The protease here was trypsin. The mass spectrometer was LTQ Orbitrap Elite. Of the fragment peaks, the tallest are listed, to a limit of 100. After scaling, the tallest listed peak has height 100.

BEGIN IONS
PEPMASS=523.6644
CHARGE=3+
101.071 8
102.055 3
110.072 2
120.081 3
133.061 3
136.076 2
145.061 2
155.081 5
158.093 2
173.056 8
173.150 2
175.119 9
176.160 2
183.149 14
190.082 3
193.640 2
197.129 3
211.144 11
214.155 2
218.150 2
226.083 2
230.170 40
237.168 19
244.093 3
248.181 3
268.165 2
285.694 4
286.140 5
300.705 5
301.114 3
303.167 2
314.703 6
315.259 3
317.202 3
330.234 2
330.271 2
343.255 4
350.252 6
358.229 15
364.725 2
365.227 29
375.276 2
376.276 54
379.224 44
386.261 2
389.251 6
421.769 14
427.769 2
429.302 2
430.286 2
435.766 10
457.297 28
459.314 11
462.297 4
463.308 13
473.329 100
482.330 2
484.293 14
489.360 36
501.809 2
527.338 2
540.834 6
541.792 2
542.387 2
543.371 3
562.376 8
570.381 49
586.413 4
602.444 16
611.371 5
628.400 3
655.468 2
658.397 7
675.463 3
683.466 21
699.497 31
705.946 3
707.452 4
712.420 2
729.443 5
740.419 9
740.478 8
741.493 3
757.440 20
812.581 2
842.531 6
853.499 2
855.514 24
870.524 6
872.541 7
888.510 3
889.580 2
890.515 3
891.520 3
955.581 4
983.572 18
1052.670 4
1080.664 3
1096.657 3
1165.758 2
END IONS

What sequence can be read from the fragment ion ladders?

The precursor is at m/z 523.6644, its charge is 3+, and its neutral mass is 1567.971 Da.

y ladder as read from the C-terminus, with water plus a proton (19.018) as the base:
y1 376.276: +357.258 = K(+229.16)
y2 473.329: +97.053 = P
y3 586.413: +113.084 = L/I
Last y ion to MH+: 982.57 = a gap, not read here

b ions: N-terminus first, starting mass one proton (1.007):
b1 358.229: +357.222 = Q with the terminal +229.16
b2 457.297: +99.068 = V
b3 570.381: +113.084 = L/I
b4 683.466: +113.085 = L/I
b6 855.514: +172.048 = possibly D + G
b7 983.572: +128.058 = Q
b8 1096.657: +113.085 = L/I
Spacing between the final b ion and MH+ minus water: 454.31 = possibly K(+229.16) + P

Putting the steps together: (+229.16)-QVLL[172.048 Da]QLPK(+229.16). This is not a full sequence. Each L may be isoleucine.

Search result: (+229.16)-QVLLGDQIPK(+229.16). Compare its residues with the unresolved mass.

Gap 172.048 -> GD (172.048)
Calculated mass 1567.970 Da; observed 1567.971 Da.

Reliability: very strong, 99%
Fragment matches:
mz,ion
101.07,imm(Q)
230.17,intact tag
237.17,y2^2+
286.14,internal LGD
301.11,internal GDQ
330.23,a1
358.23,b1
376.28,y1
429.30,a2
457.30,b2
473.33,y2
542.39,a3
570.38,b3
586.41,y3
655.47,a4
683.47,b4
855.51,b6
955.58,a7
983.57,b7
1096.66,b8